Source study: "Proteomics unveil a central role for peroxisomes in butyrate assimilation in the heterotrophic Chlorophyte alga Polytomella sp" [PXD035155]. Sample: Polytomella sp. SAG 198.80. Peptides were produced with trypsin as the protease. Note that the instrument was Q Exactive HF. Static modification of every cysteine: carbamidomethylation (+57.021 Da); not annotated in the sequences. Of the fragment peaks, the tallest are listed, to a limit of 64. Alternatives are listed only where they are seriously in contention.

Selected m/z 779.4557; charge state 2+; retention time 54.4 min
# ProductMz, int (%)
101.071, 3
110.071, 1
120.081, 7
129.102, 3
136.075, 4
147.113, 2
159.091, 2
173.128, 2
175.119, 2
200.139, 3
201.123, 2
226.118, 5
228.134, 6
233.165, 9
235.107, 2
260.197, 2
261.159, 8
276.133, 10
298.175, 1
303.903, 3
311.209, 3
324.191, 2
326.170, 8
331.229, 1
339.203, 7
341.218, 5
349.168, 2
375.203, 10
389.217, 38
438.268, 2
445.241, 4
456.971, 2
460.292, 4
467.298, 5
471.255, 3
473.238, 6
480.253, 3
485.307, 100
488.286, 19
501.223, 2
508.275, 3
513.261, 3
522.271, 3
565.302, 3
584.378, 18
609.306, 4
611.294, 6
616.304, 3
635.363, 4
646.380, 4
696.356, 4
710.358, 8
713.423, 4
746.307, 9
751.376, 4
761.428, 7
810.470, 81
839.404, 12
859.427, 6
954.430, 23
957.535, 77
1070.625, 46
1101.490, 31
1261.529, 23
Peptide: IFQVIFPEVPGALK (confident, 99%)
Modified residues: none
Error: +0.1 ppm
Source protein: Threonine dehydratase (PPAR00522_LOCUS15171, A0A7S0YKJ5)
Neutral mass: 1556.897 Da
Peak annotations: 147.113 is y1, 260.197 is y2, 331.229 is y3, 485.307 is y5, 584.378 is y6, 713.423 is y7, 810.470 is y8, 957.535 is y9, 1070.625 is y10, 261.159 is b2, 389.217 is b3, 488.286 is b4, 129.102 is y1-H2O, 471.255 is b4-NH3, 233.165 is a2, 460.292 is a4, 200.139 is QV-CO internal, 226.118 is PGA internal, 228.134 is QV internal, 276.133 is FQ internal, 326.170 is PEV internal, 339.203 is PGAL internal, 341.218 is QVI internal, 375.203 is FQV internal, 473.238 is FPEV internal, 101.071 is imm Q, 120.081 is imm F